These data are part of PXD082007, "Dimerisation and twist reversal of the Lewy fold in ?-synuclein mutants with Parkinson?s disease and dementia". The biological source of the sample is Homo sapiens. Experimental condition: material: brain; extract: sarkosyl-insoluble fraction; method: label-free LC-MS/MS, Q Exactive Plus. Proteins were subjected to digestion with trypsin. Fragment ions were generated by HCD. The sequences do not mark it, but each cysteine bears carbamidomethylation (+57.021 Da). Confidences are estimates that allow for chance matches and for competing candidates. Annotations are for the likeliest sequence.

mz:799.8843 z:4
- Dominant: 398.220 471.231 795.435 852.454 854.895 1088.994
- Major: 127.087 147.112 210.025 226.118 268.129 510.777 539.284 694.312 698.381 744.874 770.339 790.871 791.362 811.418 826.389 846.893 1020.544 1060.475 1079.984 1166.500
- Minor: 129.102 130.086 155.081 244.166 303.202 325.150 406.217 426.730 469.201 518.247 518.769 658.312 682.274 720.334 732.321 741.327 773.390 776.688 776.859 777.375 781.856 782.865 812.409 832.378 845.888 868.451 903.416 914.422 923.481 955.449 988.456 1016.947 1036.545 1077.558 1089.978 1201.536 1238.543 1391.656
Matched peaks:
147.112	y1
303.202	y3
698.381	y7
795.435	y8
398.220	y8++
852.454	y9
426.730	y9++
923.481	y10
1020.544	y11
510.777	y11++
1077.558	y12
539.284	y12++
744.874	y17++
773.390	y18++
471.231	b5
770.339	b8
955.449	b10
741.327	b16++
790.871	b17++
826.389	b18++
854.895	b19++
903.416	b20++
988.456	b22++
1060.475	b24++
1088.994	b25++
1201.536	b28++
129.102	y1-H2O
130.086	y1-NH3
732.321	b16-H2O++
781.856	b17-H2O++
845.888	b19-H2O++
1079.984	b25-H2O++
127.087	internal GP-CO
155.081	internal GP
226.118	internal PQ
268.129	internal GPP(+15.99)
325.150	internal GPP(+15.99)G
469.201	internal PP(+15.99)GGSG
Assignment: GERGAP(+15.99)GEKGEGGP(+15.99)P(+15.99)GVAGPP(+15.99)GGSGPAGPP(+15.99)GPQGVK (confidence 35%) or something else (confidence 65%)
Measured neutral mass: 3195.508 Da